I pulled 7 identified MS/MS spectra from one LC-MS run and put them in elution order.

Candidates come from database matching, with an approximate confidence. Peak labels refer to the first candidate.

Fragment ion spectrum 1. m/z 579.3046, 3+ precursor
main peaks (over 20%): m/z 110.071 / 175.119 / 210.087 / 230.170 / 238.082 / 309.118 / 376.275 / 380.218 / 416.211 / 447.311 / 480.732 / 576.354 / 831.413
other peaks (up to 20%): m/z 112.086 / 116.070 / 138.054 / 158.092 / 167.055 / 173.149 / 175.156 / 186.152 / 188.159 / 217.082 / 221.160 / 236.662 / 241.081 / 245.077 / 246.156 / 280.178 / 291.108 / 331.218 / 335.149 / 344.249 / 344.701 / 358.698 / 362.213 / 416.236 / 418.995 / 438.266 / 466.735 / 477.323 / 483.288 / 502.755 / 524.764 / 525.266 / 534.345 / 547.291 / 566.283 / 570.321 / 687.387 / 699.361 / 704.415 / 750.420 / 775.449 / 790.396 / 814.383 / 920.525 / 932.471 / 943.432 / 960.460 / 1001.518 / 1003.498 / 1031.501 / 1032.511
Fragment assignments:
376.275: y1
447.311: y2
576.354: y3
704.415: y4
775.449: y5
358.698: b4 2+
831.413: b5
416.211: b5 2+
960.460: b6
480.732: b6 2+
1031.501: b7
687.387: y4-NH3
483.288: b2-NH3
570.321: b3-NH3
699.361: b4-NH3
814.383: b5-NH3
943.432: b6-NH3
1003.498: a7
112.086: immonium R-NH3
230.170: whole tag
1032.511: b7 isotope
Peptide call: (tmt)-RNSEDEAQEAK(tmt) selected as M+1 - 0.99
Matched intensity: 49%
Backbone bonds with an ion: 7 of 10

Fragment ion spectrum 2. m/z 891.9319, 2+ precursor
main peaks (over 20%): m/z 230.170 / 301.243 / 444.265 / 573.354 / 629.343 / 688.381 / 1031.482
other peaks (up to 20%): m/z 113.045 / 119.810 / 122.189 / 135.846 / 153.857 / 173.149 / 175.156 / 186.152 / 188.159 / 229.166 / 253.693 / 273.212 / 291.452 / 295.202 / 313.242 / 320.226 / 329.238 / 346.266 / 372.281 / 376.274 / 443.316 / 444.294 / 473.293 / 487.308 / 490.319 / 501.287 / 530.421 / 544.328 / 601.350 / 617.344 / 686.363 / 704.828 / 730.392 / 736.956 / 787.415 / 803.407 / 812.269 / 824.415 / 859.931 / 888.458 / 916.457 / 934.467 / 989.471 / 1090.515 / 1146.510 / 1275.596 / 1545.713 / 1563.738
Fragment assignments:
376.274: y1
490.319: y2
329.238: b1
444.265: b2
501.287: b3
629.343: b4
730.392: b5
787.415: b6
916.457: b7
1031.482: b8
1146.510: b9
573.354: y3-CH4SO
688.381: y4-CH4SO
803.407: y5-CH4SO
989.471: y7-CH4SO
1090.515: y8-CH4SO
1275.596: y10-CH4SO
301.243: a1
473.293: a3
601.350: a4
888.458: a7
859.931: precursor-CH4SO 2+
230.170: whole tag
Peptide call: (tmt)-VDGQTGEN(deam)DM(ox)NK(tmt) - 0.90
Matched intensity: 78%
Backbone bonds with an ion: 11 of 11

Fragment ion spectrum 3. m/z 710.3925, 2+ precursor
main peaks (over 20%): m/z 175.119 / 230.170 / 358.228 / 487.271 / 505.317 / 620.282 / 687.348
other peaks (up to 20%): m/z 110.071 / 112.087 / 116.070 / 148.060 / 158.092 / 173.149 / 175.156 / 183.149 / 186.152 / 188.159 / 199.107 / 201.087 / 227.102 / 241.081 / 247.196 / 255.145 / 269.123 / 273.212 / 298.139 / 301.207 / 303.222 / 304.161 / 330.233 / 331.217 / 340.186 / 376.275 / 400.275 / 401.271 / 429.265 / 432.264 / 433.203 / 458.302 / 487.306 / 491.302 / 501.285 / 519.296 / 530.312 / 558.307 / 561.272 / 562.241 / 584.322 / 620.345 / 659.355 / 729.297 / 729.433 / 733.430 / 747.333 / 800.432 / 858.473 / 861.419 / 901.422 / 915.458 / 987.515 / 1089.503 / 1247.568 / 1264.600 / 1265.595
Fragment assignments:
376.275: y1
505.317: y2
620.345: y3
733.430: y4
358.228: b1
429.265: b2
558.307: b3
687.348: b4
800.432: b5
915.458: b6
487.306: y2-H2O
330.233: a1
401.271: a2
530.312: a3
659.355: a4
230.170: whole tag
Peptide call: (tmt)-QAEELN(deam)EK(tmt) - 0.99
Matched intensity: 41%
Backbone bonds with an ion: 7 of 7

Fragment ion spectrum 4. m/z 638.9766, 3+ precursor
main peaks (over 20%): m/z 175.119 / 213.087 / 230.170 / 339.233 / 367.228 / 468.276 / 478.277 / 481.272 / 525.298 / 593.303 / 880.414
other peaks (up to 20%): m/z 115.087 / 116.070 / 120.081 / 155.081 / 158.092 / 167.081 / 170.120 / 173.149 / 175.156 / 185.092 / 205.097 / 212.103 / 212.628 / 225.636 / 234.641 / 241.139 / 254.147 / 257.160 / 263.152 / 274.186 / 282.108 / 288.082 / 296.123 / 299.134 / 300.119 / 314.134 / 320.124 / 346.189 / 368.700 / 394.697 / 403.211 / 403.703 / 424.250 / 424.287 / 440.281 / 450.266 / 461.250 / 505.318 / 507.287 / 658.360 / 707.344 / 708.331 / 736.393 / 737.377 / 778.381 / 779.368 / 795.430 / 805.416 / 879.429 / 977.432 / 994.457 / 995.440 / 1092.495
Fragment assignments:
175.119: y1
274.186: y2
478.277: y4
593.303: y5
708.331: y6
779.368: y7
880.414: y8
995.440: y9
1092.495: y10
367.228: b1
468.276: b2
234.641: b2 2+
525.298: b3
263.152: b3 2+
736.393: b5
368.700: b5 2+
158.092: y1-NH3
257.160: y2-NH3
461.250: y4-NH3
977.432: y9-H2O
450.266: b2-H2O
225.636: b2-H2O 2+
507.287: b3-H2O
254.147: b3-H2O 2+
805.416: b6-H2O
403.211: b6-H2O 2+
403.703: b6-NH3 2+
339.233: a1
440.281: a2
155.081: int GP
167.081: int SP-H2O
185.092: int SP
205.097: int GF
212.103: int PN
213.087: int PD
282.108: int SPD-H2O
288.082: int N(deam)DG
296.123: int PDT-H2O
299.134: int PNS
300.119: int SPD
314.134: int PDT
320.124: int DGF
120.081: immonium F
230.170: whole tag
Peptide call: (tmt)-HTGPNSPDTAN(deam)DGFVR - 0.99
Matched intensity: 82%
Backbone bonds with an ion: 13 of 15

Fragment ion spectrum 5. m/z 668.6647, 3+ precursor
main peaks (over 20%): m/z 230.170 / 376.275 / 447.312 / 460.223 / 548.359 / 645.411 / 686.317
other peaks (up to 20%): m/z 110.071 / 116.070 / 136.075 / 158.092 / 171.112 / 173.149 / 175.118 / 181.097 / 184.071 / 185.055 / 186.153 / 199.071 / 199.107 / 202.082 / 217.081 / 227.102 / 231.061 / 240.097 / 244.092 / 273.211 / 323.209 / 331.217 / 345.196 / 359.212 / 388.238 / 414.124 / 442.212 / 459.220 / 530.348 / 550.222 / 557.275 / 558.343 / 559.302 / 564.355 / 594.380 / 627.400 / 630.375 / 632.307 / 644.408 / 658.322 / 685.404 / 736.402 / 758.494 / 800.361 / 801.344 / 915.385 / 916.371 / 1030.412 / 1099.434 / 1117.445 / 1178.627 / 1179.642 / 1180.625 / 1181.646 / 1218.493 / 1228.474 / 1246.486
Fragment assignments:
376.275: y1
447.312: y2
548.359: y3
645.411: y4
323.209: y4 2+
758.494: y5
345.196: b1
460.223: b2
557.275: b3
686.317: b4
801.344: b5
916.371: b6
1030.412: b7
1117.445: b8
1246.486: b9
530.348: y3-H2O
627.400: y4-H2O
442.212: b2-H2O
1099.434: b8-H2O
1228.474: b9-H2O
658.322: a4
1218.493: a9
171.112: int PT-CO
181.097: int PT-H2O
184.071: int NS-H2O
199.071: int SE-H2O
199.107: int PT
202.082: int NS
217.081: int SE
227.102: int PE
231.061: int N(deam)D
230.170: whole tag
Peptide call: (tmt)-DDPEN(deam)DNSELPTAK(tmt) - 0.85 / (tmt)-DDPENDN(deam)SELPTAK(tmt) - 0.15
Localization is not certain.
Matched intensity: 80%
Backbone bonds with an ion: 13 of 13

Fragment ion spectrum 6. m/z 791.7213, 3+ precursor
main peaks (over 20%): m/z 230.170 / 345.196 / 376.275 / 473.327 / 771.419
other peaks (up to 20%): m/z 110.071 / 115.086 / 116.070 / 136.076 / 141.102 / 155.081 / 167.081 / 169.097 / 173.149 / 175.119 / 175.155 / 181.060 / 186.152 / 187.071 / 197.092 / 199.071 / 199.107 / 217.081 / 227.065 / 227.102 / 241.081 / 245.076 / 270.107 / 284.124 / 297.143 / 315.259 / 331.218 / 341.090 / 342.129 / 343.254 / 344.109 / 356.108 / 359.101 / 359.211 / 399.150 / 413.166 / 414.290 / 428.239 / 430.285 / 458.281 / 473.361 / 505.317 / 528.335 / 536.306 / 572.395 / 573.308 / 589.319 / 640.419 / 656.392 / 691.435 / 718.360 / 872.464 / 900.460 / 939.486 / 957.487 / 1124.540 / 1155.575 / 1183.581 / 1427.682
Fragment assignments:
376.275: y1
473.327: y2
572.395: y3
343.254: b1
414.290: b2
528.335: b3
656.392: b4
771.419: b5
900.460: b6
957.487: b7
1183.581: b9
315.259: a1
872.464: a6
1155.575: a9
284.124: int EGP
342.129: int PED
399.150: int DEGP
413.166: int EGPE
230.170: whole tag
Peptide call: (tmt)-LANQDEGPEDEEDEVPK(tmt) selected as M+1 - 0.99
Matched intensity: 57%
Backbone bonds with an ion: 11 of 16

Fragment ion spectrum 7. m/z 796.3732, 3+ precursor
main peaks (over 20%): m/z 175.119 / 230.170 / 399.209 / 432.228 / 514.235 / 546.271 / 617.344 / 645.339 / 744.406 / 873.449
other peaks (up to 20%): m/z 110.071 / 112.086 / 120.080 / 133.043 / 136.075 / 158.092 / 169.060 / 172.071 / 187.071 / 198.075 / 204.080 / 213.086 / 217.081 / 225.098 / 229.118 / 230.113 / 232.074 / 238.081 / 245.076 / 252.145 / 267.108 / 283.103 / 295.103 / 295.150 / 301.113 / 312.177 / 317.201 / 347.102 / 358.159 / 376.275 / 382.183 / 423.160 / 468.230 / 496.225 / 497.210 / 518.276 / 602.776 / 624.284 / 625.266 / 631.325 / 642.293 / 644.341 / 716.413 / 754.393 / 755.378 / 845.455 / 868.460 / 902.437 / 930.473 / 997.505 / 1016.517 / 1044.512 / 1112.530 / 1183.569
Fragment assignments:
175.119: y1
312.177: y2
399.209: y3
514.235: y4
642.293: y5
755.378: y6
868.460: y7
997.505: y8
1112.530: y9
1183.569: y10
317.201: b1
432.228: b2
546.271: b3
645.339: b4
744.406: b5
873.449: b6
930.473: b7
1044.512: b8
158.092: y1-NH3
295.150: y2-NH3
382.183: y3-NH3
496.225: y4-H2O
497.210: y4-NH3
624.284: y5-H2O
625.266: y5-NH3
518.276: a3
617.344: a4
716.413: a5
845.455: a6
1016.517: a8
169.060: int EG-H2O
172.071: int GN
187.071: int EG
204.080: int C(cam)A-CO
217.081: int DE-CO
225.098: int SH
229.118: int VE
232.074: int C(cam)A
245.076: int DE
283.103: int EGN-H2O
301.113: int EGN
347.102: int C(cam)AD
358.159: int DEL
110.071: immonium H
112.086: immonium R-NH3
133.043: immonium C(cam)
230.170: whole tag
Peptide call: (tmt)-SDNVVEGNC(cam)ADELLQN(deam)SHR - 0.99
Matched intensity: 90%
Backbone bonds with an ion: 18 of 18

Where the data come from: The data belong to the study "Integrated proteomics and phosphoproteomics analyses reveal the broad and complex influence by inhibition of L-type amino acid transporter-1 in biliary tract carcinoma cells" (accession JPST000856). Species sampled: Homo sapiens. Experimental condition: strain: KKU-055; material: biliary tract cancer cells; extract: whole proteome. Protein digestion was performed with trypsin. Mass spectrometer used: Q Exactive.